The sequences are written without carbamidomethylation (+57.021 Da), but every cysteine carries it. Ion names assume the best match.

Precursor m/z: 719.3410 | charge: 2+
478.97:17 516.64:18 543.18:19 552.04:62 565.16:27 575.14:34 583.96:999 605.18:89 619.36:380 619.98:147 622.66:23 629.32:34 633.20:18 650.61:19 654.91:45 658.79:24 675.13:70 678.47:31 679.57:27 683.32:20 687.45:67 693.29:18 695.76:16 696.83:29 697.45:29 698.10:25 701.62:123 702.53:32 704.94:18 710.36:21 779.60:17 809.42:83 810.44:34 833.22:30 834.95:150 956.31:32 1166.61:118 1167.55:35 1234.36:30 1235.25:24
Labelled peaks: 605.18 y6, 809.42 y8, 956.31 y9, 1166.61 y11, 583.96 y11^2+, 619.36 y12^2+, 629.32 b6, 833.22 b8, 1234.36 b12, 710.36 parent-H2O^2+, 810.44 y8 13C, 1167.55 y11 13C, 1235.25 b12 13C
Leading candidate: AEAPLM[Oxidation]GFSNAEGK
Probability: 99%
Close rivals: -
Mods: oxidation on M6
Elemental formula: C61H96N16O22S
Monoisotopic mass: 1436.6606 Da
Precursor error: +4.8 ppm
Explained intensity: 63%
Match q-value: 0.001
Precursor neutral mass: 1436.667 Da

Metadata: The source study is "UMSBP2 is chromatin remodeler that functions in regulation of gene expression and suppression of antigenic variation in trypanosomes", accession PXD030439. The sample was obtained from Trypanosoma brucei. The sample: material: cell lysate; treatment: affinity pull-down with TbUMSBP2 bait; extract: high-salt eluate, SDS-PAGE gel band, tryptic digest. Cleaved with trypsin. Fragmentation by CID; spectra measured on LTQ Orbitrap. The fragment scans are low resolution (about ±0.5 m/z).